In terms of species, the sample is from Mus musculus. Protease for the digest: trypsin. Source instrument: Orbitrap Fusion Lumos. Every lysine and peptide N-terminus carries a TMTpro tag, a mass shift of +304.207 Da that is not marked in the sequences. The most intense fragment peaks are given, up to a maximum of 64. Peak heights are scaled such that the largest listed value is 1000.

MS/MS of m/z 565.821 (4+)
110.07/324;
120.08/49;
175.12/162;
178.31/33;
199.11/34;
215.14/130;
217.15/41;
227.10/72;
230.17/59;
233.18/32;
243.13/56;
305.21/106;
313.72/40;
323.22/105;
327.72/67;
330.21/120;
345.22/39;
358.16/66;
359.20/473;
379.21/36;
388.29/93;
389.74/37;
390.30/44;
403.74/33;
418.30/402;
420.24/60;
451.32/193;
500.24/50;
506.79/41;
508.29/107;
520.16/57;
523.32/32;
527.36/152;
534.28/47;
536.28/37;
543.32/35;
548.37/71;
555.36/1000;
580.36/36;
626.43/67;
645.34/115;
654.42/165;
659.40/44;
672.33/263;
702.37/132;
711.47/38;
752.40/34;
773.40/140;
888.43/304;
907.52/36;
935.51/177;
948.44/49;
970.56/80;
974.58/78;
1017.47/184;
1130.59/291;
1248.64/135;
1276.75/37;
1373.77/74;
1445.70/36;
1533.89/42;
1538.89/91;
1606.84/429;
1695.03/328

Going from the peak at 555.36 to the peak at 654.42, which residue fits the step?
Peak-to-peak difference 99.06; matches valine (V), residue mass 99.07.

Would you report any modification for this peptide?
None.

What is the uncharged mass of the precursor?
Neutral mass = 4 × (m/z − 1.00728) = 2259.255 Da.

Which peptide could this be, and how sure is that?
LHVPEKFEPTDPSR
ID confidence: 99%
Other possibilities: none close

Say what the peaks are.
110.07 → immonium H
120.08 → immonium F
175.12 → y1
199.11 → internal PT
227.10 → internal PE
305.21 → cleaved tag
327.72 → b3^2
359.20 → y3
390.30 → a1
418.30 → b1
527.36 → a2
536.28 → y11^3
555.36 → b2
626.43 → a3
654.42 → b3
659.40 → internal PEK
672.33 → y6
935.51 → internal PEKFE
948.44 → y8
1606.84 → y11